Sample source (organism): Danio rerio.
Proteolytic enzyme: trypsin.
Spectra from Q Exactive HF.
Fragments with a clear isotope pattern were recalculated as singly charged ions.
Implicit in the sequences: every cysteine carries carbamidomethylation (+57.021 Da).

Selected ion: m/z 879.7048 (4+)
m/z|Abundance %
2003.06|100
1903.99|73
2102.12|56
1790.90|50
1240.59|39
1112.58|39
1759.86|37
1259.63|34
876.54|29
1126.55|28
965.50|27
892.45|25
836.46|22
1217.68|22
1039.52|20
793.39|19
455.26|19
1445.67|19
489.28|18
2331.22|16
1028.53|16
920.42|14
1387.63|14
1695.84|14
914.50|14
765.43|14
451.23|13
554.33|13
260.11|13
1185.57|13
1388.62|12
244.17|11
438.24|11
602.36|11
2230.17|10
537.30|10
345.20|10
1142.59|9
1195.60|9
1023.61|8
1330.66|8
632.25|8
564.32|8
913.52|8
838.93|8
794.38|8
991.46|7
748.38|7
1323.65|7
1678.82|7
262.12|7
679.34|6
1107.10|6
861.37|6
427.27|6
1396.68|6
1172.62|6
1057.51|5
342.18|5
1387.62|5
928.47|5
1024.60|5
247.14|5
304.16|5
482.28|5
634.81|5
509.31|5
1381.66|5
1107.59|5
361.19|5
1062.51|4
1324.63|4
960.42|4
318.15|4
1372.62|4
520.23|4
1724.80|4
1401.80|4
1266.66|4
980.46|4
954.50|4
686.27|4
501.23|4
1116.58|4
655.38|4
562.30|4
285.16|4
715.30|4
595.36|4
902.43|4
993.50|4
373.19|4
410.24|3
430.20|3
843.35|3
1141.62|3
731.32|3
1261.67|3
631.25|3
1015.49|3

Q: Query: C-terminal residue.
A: Lysine, K.

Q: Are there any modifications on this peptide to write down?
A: None to report.

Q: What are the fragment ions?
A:
- y2 +PK, 244.17
- y4 +TH, 482.28
- y5 +L, 595.36
- y8 +PAL, 876.54
- y9 +F, 1023.61
- y11 +GH, 1217.68
- y13 +AL, 1401.80
- y15^2 +CD, 838.93
- y16 +N, 1790.90
- y17 +L, 1903.99
- y18 +V, 2003.06
- y19 +V, 2102.12
- y20 +Q, 2230.17
- y21 +T, 2331.22
- y26^3, 954.50
- b4, 342.18
- b5 +I, 455.26
- b6 +V, 554.33
- b7 +T, 655.38
- b10 +GTD, 928.47
- b11 +E, 1057.51
- b12 +Q, 1185.57
- b5-NH3, 438.24
- b6-NH3, 537.30
- b11-H2O, 1039.52
- b14-H2O, 1396.68
- a5, 427.27
- internal-GNI, 285.16

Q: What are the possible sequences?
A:
* AVGNIVTGTDEQTQVVLNCDALGHFPALLTHPK, confident